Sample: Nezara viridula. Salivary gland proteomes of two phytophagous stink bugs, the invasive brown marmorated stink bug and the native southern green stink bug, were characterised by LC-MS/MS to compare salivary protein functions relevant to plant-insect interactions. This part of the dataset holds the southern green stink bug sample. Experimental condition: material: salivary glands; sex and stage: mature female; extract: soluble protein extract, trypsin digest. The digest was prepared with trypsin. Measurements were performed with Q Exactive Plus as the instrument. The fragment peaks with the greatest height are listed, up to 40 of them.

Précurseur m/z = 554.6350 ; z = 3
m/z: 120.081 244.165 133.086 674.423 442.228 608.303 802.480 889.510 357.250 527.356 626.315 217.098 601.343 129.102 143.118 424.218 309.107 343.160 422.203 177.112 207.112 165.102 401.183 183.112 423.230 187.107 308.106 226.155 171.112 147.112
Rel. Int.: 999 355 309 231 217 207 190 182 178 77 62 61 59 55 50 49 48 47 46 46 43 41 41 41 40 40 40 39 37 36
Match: QVDVPSFSGAFGILPK, 99%
Modified residues: none; Chemical formula: C78H120N18O22; Calculated mass: 1660.8825 Da; Error: +0.4 ppm; Intensity explained: 78%; Protein: F-ATPase delta subunit (NEZAVI_LOCUS3128, A0A9P0E967); Residues: 50-65; Taxon: Nezara viridula; Neutral mass: 1660.883 Da; Order taken from the database: Q1-D3, P5-S6, G9-A10, G12-I13
Peaks accounted for: 120.081 F immonium, 129.102 y_1-H2O, 143.118 internal GI-CO, 147.112 y_1, 171.112 internal GI, 226.155 y_2-H2O, 244.165 y_2, 343.160 b_3, 357.250 y_3, 424.218 b_4-H2O, 442.228 b_4, 527.356 y_5, 608.303 b_6-H2O, 626.315 b_6, 674.423 y_6, 802.480 y_8, 889.510 y_9